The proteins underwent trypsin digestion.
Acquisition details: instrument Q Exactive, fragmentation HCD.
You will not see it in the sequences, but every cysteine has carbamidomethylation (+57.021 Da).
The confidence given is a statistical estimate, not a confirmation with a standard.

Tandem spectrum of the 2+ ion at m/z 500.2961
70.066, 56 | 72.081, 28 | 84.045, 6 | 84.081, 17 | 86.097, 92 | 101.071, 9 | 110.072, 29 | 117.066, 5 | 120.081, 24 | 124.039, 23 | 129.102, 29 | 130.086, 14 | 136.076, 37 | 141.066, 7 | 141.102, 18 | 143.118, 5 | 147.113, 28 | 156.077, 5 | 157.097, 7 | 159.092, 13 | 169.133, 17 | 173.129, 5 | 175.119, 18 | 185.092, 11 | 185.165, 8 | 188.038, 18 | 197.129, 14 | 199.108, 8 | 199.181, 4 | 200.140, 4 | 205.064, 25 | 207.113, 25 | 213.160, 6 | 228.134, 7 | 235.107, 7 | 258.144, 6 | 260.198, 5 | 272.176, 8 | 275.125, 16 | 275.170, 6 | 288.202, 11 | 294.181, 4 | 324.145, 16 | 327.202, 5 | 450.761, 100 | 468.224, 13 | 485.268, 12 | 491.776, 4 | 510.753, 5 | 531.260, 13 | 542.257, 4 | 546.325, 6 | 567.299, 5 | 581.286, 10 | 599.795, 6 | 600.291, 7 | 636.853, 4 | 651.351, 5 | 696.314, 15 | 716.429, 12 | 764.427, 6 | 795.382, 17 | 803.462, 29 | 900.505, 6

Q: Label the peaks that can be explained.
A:
- imm(P), 70.066
- imm(V), 72.081
- imm(Q-NH3), 84.045
- imm(K-NH3), 84.081
- imm(L/I), 86.097
- imm(Q), 101.071
- y1-H2O, 129.102
- y1-NH3, 130.086
- y1, 147.113
- int. PS-CO, 157.097
- a2, 169.133
- int. PS, 185.092
- b2, 197.129
- y2-NH3, 258.144
- y2, 275.170
- y9++, 450.761
- y5, 546.325
- y7, 716.429
- y8, 803.462

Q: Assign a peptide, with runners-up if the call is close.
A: {"VPSGLSALQK": "99%"}

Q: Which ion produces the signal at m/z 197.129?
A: m/z 197.129 is assigned as b2, that is, the first 2 residues (VP), charge 1+.

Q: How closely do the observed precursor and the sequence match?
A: The computed m/z is 500.2953; the error is therefore +1.6 ppm.

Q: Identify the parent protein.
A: T-complex protein 11-like protein 1 (PSYICH_LOCUS10984, A0A9P0CZ73), residues 455 to 464.

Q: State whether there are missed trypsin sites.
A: Missed cleavages: none.